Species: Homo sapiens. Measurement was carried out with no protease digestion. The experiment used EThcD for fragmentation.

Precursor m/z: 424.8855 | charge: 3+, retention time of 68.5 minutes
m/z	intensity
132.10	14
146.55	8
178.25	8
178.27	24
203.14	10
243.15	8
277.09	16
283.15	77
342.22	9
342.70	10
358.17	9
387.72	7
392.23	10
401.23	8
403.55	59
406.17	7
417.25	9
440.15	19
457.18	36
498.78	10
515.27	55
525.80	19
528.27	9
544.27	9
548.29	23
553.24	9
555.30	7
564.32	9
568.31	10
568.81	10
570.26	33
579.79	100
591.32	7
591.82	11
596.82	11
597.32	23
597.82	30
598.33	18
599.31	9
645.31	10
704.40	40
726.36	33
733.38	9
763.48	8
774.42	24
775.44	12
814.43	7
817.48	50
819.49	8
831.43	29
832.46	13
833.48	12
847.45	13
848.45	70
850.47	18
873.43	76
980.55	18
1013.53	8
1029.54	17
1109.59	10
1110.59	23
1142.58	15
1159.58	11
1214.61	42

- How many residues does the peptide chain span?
  9 residues long.

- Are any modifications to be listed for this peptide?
  Yes, it has oxidation on M1.

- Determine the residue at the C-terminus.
  Leucine or isoleucine, symbol L/I.

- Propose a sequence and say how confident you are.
  M(+15.99)EYLRFREL, 0.99

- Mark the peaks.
    579.79 c8²⁺
  873.43 c6
  403.55 parent-CH4SO³⁺
  515.27 c7²⁺
  817.48 z6
  704.40 z5
  457.18 c3
  570.26 c4
  726.36 c5
  548.29 z4
  440.15 b3
  980.55 z7
  1029.54 c7
  277.09 b2
  132.10 y1
  1109.59 z8
  498.78 y7²⁺
  417.25 y6²⁺
  564.32 y4
  553.24 b4
  401.23 z3
  555.30 z8²⁺

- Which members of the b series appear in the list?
  b2, b3 and b4.

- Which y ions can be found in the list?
  y1, y4, y6 and y7.

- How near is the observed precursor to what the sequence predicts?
  Against the calculated m/z of 424.8850, the error is +1.1 ppm.